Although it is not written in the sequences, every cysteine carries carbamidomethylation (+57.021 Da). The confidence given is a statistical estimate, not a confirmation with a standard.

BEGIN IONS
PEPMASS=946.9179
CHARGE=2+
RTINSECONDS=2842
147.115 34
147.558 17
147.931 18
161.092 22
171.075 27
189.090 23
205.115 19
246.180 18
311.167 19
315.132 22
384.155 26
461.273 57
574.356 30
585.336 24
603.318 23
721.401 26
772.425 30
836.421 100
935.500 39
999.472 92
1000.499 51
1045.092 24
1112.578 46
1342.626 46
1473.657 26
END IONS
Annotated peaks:
| m/z | ion |
|---|---|
| 147.12 | y1 +K |
| 246.18 | y2 +V |
| 461.27 | y4 +NT |
| 574.36 | y5 +I |
| 721.40 | y6 +M(+15.99) |
| 836.42 | y7 +N(+0.98) |
| 999.47 | y8 +Y |
| 1112.58 | y9 +L |
| 1342.63 | y11 +DD |
| 1473.66 | y12 +M |
| 189.09 | b2 +ST |
| 772.43 | y7-CH4SO |
| 171.08 | b2-H2O |
| 315.13 | b4-H2O |
| 161.09 | a2 |
Possible sequences:
* STSGSMDDLYN(+0.98)M(+15.99)INTVK [99%]
Modified residues: deamidation on N11 and oxidation on M12; Precursor error: +1.7 ppm; Bond coverage: 11 of 16; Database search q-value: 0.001; Measured neutral mass: 1891.821 Da

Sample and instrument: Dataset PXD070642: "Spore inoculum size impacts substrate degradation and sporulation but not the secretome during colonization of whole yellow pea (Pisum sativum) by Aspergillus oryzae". The study covers Lathyrus oleraceus and Aspergillus oryzae RIB40. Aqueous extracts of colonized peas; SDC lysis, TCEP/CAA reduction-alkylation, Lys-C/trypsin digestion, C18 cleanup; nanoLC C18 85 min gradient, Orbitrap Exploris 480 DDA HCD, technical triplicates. The sample: material: aqueous extract of colonized pea; time: 7 days; medium: whole yellow pea (solid-state fermentation). Digestion of the proteins employed trypsin. Instrument | Orbitrap Exploris 480.